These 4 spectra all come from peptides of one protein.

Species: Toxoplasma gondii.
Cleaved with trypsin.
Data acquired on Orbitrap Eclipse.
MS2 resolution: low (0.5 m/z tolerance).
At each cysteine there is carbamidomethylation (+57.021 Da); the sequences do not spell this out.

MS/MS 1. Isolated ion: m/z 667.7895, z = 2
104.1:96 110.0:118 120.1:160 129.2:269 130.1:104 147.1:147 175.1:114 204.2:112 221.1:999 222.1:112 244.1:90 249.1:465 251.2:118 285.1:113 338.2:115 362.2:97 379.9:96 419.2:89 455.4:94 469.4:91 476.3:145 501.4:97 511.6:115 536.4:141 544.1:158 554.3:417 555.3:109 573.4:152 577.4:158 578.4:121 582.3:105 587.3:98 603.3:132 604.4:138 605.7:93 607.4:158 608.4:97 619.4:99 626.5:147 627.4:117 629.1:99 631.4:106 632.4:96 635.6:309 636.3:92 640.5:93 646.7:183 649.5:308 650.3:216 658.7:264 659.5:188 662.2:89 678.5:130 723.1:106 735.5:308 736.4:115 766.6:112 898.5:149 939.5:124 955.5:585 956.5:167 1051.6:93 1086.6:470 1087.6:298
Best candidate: TFM(ox)GM(ox)GTTGGGSAK (99%)
Assignments:
mz,ion
147.1,y_1
362.2,y_4
419.2,y_5
476.3,y_6
577.4,y_7
678.5,y_8
735.5,y_9
939.5,y_11
1086.6,y_12
544.1,y_12++
249.1,b_2
129.2,y_1-H2O
582.3,b_5-H2O
955.5,b_10-H2O
221.1,a_2
120.1,Imm-F
736.4,y_9 isotope
956.5,b_10-H2O isotope
1087.6,y_12 isotope

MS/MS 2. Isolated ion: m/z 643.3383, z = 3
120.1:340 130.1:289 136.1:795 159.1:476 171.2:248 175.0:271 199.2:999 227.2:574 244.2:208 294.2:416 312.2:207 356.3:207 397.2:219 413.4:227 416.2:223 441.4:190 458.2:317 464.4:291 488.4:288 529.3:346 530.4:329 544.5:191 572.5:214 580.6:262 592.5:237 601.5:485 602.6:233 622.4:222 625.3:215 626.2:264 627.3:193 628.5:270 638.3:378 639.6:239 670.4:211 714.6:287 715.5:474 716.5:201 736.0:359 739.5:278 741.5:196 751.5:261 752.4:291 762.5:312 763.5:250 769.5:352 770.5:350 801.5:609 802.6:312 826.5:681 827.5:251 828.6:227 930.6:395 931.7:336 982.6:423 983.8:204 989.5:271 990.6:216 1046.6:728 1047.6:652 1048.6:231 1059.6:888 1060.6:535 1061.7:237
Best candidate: LGWTPTLLGYSM(ox)QGLFK (99%)
Assignments:
mz,ion
294.2,y_2
464.4,y_4
592.5,y_5
739.5,y_6
826.5,y_7
989.5,y_8
1046.6,y_9
580.6,y_10++
736.0,y_13++
171.2,b_2
458.2,b_4
769.5,b_7
751.5,b_7-H2O
741.5,a_7
752.4,b_14-H2O++ or b_7-NH3
120.1,Imm-F
136.1,Imm-Y
159.1,Imm-W
827.5,y_7 isotope
990.6,y_8 isotope

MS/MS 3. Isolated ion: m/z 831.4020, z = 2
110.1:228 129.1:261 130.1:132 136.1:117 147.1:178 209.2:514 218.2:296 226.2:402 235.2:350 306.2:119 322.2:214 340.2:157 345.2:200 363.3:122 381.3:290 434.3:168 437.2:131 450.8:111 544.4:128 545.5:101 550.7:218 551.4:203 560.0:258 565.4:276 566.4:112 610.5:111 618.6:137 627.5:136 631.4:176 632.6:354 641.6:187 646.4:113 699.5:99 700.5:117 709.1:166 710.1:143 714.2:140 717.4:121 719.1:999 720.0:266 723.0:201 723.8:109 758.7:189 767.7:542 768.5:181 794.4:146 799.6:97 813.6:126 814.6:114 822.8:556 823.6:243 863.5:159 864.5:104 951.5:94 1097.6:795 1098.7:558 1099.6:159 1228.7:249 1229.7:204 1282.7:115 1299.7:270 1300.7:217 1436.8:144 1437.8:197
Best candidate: KPHAMPHTMSYYAK (99%)
Assignments:
mz,ion
147.1,y_1
218.2,y_2
381.3,y_3
544.4,y_4
631.4,y_5
863.5,y_7
1097.6,y_9
1228.7,y_10
1299.7,y_11
1436.8,y_12
719.1,y_12++
767.7,y_13++
226.2,b_2
363.3,b_3
434.3,b_4
565.4,b_5
799.6,b_7
560.0,b_10++
723.0,b_12++
129.1,y_1-H2O
1282.7,y_11-NH3
209.2,b_2-NH3
345.2,b_3-H2O
641.6,b_11++ or y_11-H2O++
822.8,p-H2O++
110.1,Imm-H
136.1,Imm-Y
566.4,b_5 isotope
864.5,y_7 isotope
1098.7,y_9 isotope
1229.7,y_10 isotope
1300.7,y_11 isotope

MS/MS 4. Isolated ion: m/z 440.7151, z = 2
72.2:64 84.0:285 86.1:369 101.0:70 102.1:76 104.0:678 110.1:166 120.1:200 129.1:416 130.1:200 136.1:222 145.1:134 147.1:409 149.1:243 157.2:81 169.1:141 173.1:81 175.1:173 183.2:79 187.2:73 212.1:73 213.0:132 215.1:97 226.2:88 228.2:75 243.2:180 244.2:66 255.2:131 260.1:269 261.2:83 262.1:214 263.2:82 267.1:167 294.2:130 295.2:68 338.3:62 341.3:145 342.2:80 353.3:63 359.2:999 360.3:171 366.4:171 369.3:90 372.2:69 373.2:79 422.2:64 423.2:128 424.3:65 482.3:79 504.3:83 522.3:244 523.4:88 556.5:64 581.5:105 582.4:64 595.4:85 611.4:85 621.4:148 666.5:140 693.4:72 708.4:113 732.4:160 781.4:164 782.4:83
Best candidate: MQVYPDK (99%)
Assignments:
mz,ion
147.1,y_1
262.1,y_2
621.4,y_5
260.1,b_2
129.1,y_1-H2O
243.2,b_2-NH3
341.3,y_3-H2O or b_3-H2O
359.2,y_3 or b_3
504.3,y_4-H2O or b_4-H2O
522.3,y_4 or b_4
72.2,Imm-V
136.1,Imm-Y

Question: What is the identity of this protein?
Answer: Phosphate carrier, putative (TGME49_278990, A0A125YTR3).

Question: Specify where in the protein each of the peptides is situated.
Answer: KPHAMPHTMSYYAK (175-188), MQVYPDK (214-220), LGWTPTLLGYSMQGLFK (242-258), TFMGMGTTGGGSAK (465-478).

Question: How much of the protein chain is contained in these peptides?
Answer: 52 of 479 residues (11%).